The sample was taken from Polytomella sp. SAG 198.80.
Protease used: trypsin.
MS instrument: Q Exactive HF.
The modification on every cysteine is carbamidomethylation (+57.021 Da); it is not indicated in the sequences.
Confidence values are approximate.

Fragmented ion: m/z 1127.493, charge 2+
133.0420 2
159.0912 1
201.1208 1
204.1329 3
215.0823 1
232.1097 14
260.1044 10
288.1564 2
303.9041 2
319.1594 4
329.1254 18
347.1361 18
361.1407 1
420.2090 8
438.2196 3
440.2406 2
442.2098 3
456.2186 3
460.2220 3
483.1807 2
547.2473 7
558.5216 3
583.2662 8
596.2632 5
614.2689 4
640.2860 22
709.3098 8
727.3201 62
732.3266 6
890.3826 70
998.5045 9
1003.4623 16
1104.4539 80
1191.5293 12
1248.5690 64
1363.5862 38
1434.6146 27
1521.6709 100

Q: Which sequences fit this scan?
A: CVSLSWSADGSTLYSGYTDGK 0.99

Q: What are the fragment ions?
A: y2 at 204.13, y3 at 319.16, y4 at 420.21, y5 at 583.27, y6 at 640.29, y7 at 727.32, y8 at 890.38, y9 at 1003.46, y11 at 1191.53, y12 at 1248.57, y13 at 1363.59, y14 at 1434.61, y15 at 1521.67, b2 at 260.10, b3 at 347.14, b4 at 460.22, b5 at 547.25, y7-H2O at 709.31, b3-H2O at 329.13, b4-H2O at 442.21, a1 at 133.04, a2 at 232.11, SL internal at 201.12, imm W at 159.09

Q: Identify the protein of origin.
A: Guanine nucleotide-binding protein subunit beta-like protein (PPAR00522_LOCUS1000, A0A7S0UK89, Polytomella parva), residues 287 to 307.

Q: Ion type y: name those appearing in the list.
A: y2, y3, y4, y5, y6, y7, y8, y9, y11, y12, y13, y14 and y15.

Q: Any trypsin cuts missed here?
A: No missed sites.

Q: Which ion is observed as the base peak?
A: Peak m/z 1521.6709 -> y15: the last 15 residues (SADGSTLYSGYTDGK), charge 1+.